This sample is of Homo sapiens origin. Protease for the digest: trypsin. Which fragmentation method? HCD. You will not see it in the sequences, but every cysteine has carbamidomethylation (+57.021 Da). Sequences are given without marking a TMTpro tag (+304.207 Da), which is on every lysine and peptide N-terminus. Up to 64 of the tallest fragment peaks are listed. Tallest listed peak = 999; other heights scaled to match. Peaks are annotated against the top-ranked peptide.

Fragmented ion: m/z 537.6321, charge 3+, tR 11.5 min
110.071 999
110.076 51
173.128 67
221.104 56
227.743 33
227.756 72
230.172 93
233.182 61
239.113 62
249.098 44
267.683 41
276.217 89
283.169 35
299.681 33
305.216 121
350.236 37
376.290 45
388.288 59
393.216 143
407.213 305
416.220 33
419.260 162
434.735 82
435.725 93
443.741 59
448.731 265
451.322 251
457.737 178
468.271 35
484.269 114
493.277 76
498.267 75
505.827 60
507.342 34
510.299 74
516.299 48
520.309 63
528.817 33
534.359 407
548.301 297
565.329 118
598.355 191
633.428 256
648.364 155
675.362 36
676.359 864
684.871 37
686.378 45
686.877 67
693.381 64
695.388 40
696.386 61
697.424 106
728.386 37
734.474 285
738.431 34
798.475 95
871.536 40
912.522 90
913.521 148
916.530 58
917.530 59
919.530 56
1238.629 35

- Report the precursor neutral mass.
  1609.874 Da, obtained as 3 × (m/z − 1.00728).

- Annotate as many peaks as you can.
  451.32 [y(1) +K], 598.36 [y(2) +M[Oxidation]], 299.68 [y(2)^2], 697.42 [y(3) +V], 798.48 [y(4) +T], 468.27 [y(5)^2 +H], 419.26 [b(1) +N], 548.30 [b(2) +E], 676.36 [b(3) +Q], 407.21 [b(4)^2 +H], 457.74 [b(5)^2 +T], 534.36 [y(2)-64], 267.68 [y(2)-64^2], 633.43 [y(3)-64], 734.47 [y(4)-64], 871.54 [y(5)-64], 917.53 [y(5)-18], 448.73 [b(5)-18^2], 498.27 [b(6)-18^2], 520.31 [a(2)], 648.36 [a(3)], 516.30 [parent-64^3], 221.10 [internal-HT-18], 239.11 [internal-HT], 110.07 [immonium H], 305.22 [whole tag]

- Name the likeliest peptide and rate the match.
  NEQHTVM[Oxidation]K - confident, 99%